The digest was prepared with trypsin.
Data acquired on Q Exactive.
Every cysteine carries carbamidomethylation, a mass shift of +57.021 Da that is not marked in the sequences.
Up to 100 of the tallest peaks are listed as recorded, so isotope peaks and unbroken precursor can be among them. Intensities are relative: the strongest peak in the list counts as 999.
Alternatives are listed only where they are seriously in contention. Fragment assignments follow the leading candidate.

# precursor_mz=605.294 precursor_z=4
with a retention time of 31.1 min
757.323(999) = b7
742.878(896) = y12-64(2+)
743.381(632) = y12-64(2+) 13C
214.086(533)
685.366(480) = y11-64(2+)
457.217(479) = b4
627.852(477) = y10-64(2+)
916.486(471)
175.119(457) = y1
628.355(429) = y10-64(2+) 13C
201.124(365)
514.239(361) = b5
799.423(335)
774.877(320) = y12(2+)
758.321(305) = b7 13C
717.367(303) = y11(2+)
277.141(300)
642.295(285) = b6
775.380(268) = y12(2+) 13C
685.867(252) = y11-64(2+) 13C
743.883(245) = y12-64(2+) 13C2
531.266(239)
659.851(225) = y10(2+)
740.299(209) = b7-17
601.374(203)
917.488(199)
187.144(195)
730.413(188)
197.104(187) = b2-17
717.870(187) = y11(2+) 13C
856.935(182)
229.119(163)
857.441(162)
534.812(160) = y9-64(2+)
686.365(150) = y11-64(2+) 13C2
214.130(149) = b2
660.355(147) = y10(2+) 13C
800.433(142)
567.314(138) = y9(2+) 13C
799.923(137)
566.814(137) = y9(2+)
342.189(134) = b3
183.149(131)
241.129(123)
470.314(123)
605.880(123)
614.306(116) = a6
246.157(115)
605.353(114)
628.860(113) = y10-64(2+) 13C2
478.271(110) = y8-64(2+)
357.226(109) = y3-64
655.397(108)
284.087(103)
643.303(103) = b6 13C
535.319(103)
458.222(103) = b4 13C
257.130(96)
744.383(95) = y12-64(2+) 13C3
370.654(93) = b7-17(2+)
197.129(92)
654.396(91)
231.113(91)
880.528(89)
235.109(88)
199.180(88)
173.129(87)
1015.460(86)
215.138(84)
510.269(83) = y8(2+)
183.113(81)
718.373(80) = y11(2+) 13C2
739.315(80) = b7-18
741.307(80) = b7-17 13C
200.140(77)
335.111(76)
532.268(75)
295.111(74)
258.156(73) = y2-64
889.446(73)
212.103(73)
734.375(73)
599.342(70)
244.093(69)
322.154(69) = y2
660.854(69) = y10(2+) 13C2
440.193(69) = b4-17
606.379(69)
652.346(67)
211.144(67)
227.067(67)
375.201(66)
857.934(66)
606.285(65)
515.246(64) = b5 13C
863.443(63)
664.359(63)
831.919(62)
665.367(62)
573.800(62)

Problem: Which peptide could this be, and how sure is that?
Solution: GRQDGQDLDDWLRAEEIVM[Oxidation]R
Certainty: 99%

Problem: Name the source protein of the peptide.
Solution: DUF2934 domain-containing protein (NITMOv2_2963, A0A0K2GEJ1), residues 49 to 68.

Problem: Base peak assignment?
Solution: m/z 757.323 is b7: the first 7 residues (GRQDGQD), charge 1+.

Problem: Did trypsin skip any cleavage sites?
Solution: It contains 2, located after R2 and R13.

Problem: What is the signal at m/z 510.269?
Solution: The ion y8(2+) gives the peak at m/z 510.269; it corresponds to the last 8 residues (RAEEIVMR), charge 2+.